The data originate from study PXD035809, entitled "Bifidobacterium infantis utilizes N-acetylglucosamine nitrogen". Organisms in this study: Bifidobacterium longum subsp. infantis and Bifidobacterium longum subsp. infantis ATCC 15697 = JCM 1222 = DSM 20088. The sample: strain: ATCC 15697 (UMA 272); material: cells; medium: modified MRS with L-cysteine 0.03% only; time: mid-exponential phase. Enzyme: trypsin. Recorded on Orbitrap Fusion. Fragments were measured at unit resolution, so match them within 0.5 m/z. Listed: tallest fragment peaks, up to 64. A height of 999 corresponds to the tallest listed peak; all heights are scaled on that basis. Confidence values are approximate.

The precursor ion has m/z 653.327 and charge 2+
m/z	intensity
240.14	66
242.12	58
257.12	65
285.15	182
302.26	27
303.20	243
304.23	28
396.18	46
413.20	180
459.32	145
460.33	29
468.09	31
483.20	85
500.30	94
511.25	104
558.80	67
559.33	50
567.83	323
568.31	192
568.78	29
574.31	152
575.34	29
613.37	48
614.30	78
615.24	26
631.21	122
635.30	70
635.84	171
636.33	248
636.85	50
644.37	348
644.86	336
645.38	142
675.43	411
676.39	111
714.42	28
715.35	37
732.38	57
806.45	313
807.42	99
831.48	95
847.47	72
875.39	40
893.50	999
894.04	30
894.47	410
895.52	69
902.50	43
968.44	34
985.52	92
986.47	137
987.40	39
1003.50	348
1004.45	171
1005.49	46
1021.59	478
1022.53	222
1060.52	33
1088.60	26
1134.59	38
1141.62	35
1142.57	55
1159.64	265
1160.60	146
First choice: GNIQSMTDGVGVK (99%)
PTMs: none; Molecular formula: C53H92N16O20S; Monoisotopic mass: 1304.6395 Da; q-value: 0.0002; Organism: Bifidobacterium longum
Annotated peaks:
257.12: a3
285.15: b3
303.20: y3
396.18: b4-NH3
413.20: b4
459.32: y5
460.33: y5 isotope
483.20: b5-NH3
500.30: b5
511.25: y10^2+
567.83: y11^2+
574.31: y6
575.34: y6 isotope
613.37: b6-H2O
614.30: b6-NH3
615.24: b6-NH3 isotope
631.21: b6
644.37: prec-H2O^2+
675.43: y7
676.39: y7 isotope
714.42: b7-H2O
715.35: b7-NH3
732.38: b7
806.45: y8
807.42: y8 isotope
847.47: b8
875.39: y9-H2O
893.50: y9
985.52: b10-H2O
986.47: b10-NH3
987.40: b10-NH3 isotope
1003.50: b10
1004.45: b10 isotope
1021.59: y10
1022.53: y10 isotope
1060.52: b11
1134.59: y11
1141.62: b12-H2O
1142.57: b12-NH3
1159.64: b12
1160.60: b12 isotope